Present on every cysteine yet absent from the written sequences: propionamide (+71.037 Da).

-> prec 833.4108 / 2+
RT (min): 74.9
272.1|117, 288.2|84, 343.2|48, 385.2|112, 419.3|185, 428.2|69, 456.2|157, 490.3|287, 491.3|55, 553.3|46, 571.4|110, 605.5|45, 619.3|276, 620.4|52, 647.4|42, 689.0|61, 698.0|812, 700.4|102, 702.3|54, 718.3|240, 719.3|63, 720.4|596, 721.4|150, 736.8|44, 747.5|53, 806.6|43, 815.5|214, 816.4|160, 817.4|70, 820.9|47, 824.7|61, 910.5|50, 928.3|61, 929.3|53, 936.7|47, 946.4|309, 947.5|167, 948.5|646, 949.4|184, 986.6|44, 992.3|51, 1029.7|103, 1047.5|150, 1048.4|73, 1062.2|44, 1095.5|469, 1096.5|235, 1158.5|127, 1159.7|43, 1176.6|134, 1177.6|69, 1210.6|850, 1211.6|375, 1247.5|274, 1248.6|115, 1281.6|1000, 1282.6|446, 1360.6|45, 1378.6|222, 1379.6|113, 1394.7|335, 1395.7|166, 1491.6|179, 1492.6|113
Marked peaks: b3 (272.1), y2 (288.2), b4 (385.2), y3 (419.3), a5 (428.2), b5 (456.2), y4 (490.3), y4 M+1 (491.3), b6-H2O (553.3), b6 (571.4), y5 (619.3), y5 M+1 (620.4), y12-H2O++ (689.0), y12++ (698.0), b7-H2O (700.4), y6-H2O (702.3), b7 (718.3), b7 M+1 (719.3), y6 (720.4), y6 M+1 (721.4), y13++ (747.5), y7-H2O or b8-H2O (815.5), b9-H2O (928.3), b9 (946.4), b9 M+1 (947.5), y8 (948.5), y8 M+1 (949.4), b10 (1047.5), b10 M+1 (1048.4), y9 (1095.5), y9 M+1 (1096.5), b11-H2O (1158.5), b11-H2O M+1 (1159.7), b11 (1176.6), b11 M+1 (1177.6), y10 (1210.6), y10 M+1 (1211.6), b12 (1247.5), b12 M+1 (1248.6), y11 (1281.6), y11 M+1 (1282.6), b13-H2O (1360.6), b13 (1378.6), b13 M+1 (1379.6), y12 (1394.7), y12 M+1 (1395.7), b14 (1491.6), b14 M+1 (1492.6)
Peptide: DGVIADFDITEAMLR
Certainty: 99%
Chemical formula: C72H116N18O25S
Intensity explained: 92%
Bond coverage: 12 of 14
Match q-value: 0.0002
Neutral mass: 1664.807 Da

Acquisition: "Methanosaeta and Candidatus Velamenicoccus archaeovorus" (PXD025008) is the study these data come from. Sample conditions: run type: fraction series; organism: Methanosaeta and Candidatus Velamenicoccus archaeovorus (enrichment culture); material: cells; medium: methanogenic medium with limonene as carbon source; extract: 10 000 S pellet (10kS cells); fraction: gel slice 02. Proteins were digested with trypsin. Precursors were fragmented using CID; instrument: LTQ Orbitrap Velos. Fragment masses are of low resolution, good to about 0.5 m/z.